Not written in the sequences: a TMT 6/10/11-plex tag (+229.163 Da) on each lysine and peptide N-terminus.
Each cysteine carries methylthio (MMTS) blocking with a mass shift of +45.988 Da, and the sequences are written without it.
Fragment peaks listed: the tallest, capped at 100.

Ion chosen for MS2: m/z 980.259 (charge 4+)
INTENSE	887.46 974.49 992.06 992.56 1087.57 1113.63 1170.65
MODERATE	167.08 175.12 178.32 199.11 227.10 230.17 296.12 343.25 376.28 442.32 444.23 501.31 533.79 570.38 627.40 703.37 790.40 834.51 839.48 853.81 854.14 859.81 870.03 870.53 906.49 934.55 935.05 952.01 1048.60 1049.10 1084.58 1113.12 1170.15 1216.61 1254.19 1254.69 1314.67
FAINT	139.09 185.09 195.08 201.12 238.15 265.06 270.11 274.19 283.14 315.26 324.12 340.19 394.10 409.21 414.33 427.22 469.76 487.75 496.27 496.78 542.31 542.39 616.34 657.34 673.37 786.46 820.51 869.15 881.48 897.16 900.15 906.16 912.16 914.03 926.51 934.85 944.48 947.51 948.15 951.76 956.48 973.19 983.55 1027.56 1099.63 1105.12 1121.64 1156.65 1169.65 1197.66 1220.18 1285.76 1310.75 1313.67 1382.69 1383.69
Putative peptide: LVQGPDSTGILKAEDLENVS[Phospho]PEISPSSDNIVR
Confidence: firm
Chemical formula: C160[13C]8H280N41[15N]2O61P; Monoisotopic mass: 3917.0077 Da; Matched intensity: 78%; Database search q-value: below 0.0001; Protein match: Dystonin (Dst, Q91ZU6); Location: 2698-2729; Species: Mus musculus; Residues the ladder does not order: P5-D6, V19-S20, N29-I30
Identified fragments:
175.12  y1 +R
274.19  y2 +V
501.31  y4 +NI
616.34  y5 +D
703.37  y6 +S
790.40  y7 +S
887.46  y8 +P
444.23  y8 2+
974.49  y9 +S
487.75  y9 2+
1087.57  y10 +I
1216.61  y11 +E
1313.67  y12 +P
657.34  y12 2+
343.25  b1 +L
442.32  b2 +V
570.38  b3 +Q
627.40  b4 +G
839.48  b6 +PD
926.51  b7 +S
1027.56  b8 +T
1084.58  b9 +G
1197.66  b10 +I
1310.75  b11 +L
834.51  b12 2+ +K
870.03  b13 2+ +A
934.55  b14 2+ +E
992.06  b15 2+ +D
1048.60  b16 2+ +L
1113.12  b17 2+ +E
1170.15  b18 2+ +N
956.48  y9-H2O
1382.69  y13-H3PO4
983.55  b15-NH3 2+
1254.19  b20-H3PO4 2+
315.26  a1
414.33  a2
542.39  a3
167.08  SP-H2O internal
185.09  SP internal
199.11  PE-CO internal
201.12  IS internal
227.10  PE internal
265.06  S[Phospho]P internal
270.11  GPD internal
283.14  QGP internal
340.19  PEI internal
394.10  S[Phospho]PE internal
427.22  PEIS internal
673.37  KAED internal
230.17  whole tag
870.53  b13 2+ M+1
935.05  b14 2+ M+1
992.56  b15 2+ M+1
1049.10  b16 2+ M+1
1113.63  b17 2+ M+1
1170.65  b18 2+ M+1
1254.69  b20-H3PO4 2+ M+1
1314.67  y12 M+1
1383.69  y13-H3PO4 M+1

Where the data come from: The biological material was derived from Mus musculus. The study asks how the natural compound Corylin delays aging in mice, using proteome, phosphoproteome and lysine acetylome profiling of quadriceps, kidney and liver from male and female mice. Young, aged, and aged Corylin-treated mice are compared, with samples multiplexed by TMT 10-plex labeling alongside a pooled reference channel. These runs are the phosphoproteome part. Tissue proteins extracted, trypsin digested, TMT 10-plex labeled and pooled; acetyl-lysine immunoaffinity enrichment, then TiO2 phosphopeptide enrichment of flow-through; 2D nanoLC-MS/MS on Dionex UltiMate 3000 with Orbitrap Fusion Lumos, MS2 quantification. Digest: trypsin. Acquisition was done on Orbitrap Fusion Lumos.